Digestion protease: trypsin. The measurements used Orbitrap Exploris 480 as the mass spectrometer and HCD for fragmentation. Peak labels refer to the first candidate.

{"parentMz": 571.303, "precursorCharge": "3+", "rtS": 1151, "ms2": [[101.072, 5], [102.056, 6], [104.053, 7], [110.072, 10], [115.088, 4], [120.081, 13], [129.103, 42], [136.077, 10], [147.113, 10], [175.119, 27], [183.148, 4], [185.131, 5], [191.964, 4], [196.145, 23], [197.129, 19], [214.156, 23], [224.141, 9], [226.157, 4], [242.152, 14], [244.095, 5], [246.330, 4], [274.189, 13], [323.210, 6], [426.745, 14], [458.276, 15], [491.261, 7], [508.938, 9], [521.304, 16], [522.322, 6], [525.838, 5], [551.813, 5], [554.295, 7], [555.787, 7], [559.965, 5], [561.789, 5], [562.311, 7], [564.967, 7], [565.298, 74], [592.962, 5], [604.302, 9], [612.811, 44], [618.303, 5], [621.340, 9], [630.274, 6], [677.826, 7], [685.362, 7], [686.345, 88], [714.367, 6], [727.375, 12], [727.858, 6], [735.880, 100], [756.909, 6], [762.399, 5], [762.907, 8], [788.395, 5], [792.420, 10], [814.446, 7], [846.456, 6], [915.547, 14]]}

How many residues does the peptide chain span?
14 residues long.

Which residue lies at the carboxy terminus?
Arginine, R.

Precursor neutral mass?
Applying (m/z − 1.00728) × 3 yields 1710.887 Da.

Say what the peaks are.
y12++ (735.880), y11++ (686.345), parent-H2O+++ (565.298), b10++ (612.811), y1 (175.119), a2 (214.156), y7++ (426.745), b2 (242.152), imm(F) (120.081), y13++ (792.420), imm(H) (110.072), b2-H2O (224.141), b10-NH3++ (604.302), y9++ (555.787), y8++ (491.261), y11-NH3++ (677.826), imm(E) (102.056), b3-H2O (323.210), a1 (101.072), internal AL (185.131), internal NE (244.095)

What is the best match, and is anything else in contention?
QIVFNEEARHALER
How sure: 0.99

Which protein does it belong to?
Chaperonin GroEL (groEL, A0A8S0XW11), residues 4 to 17.

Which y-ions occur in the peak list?
y1, y7, y8, y9, y11, y12 and y13.

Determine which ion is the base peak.
The signal at m/z 735.880 is annotated y12++: the last 12 residues (VFNEEARHALER), charge 2+.